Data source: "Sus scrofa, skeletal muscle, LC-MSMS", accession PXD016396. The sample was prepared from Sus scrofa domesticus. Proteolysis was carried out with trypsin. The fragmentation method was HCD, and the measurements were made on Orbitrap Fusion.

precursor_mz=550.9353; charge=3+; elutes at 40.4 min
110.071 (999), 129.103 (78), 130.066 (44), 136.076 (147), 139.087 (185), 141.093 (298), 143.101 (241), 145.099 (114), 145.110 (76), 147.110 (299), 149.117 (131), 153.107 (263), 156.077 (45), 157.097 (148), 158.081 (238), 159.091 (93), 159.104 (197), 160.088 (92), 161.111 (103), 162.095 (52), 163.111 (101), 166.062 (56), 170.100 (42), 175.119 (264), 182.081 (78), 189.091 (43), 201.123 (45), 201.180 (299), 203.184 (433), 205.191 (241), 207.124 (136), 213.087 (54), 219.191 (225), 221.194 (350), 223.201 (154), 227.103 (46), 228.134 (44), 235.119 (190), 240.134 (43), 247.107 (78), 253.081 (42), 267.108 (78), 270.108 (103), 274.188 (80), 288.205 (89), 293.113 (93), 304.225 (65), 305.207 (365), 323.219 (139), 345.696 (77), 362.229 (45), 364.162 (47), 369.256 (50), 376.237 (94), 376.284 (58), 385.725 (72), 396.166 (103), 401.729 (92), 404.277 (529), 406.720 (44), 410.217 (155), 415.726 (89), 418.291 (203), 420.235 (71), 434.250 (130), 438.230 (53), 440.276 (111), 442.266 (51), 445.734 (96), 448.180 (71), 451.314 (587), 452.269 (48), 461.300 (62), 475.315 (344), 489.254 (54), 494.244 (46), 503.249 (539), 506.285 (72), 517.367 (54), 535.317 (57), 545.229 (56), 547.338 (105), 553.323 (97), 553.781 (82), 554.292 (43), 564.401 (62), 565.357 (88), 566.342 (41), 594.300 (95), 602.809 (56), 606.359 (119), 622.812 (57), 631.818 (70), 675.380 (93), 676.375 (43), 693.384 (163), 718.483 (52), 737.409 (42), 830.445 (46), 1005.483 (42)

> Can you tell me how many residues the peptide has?
The peptide has 11 residues.

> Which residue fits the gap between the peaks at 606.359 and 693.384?
Peak-to-peak difference 87.025; matches serine (S), residue mass 87.032.

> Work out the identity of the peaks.
182.08: y1 +Y
448.18: y3 +HE
545.23: y4 +P
404.28: b1 +(+304.21)-V
475.32: b2 +A
606.36: b3 +M
693.38: b4 +S
830.45: b5 +H
415.73: b5(2+)
489.25: b6(2+) +F
553.78: b7(2+) +E
293.11: y2-18
675.38: b4-18
406.72: b5-18(2+)
376.28: a1
364.16: int(EPH)
110.07: imm. H
136.08: imm. Y

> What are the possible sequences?
(+304.21)-VAMSHFEPHEY 0.99

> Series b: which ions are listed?
b1, b2, b3, b4, b5, b6 and b7.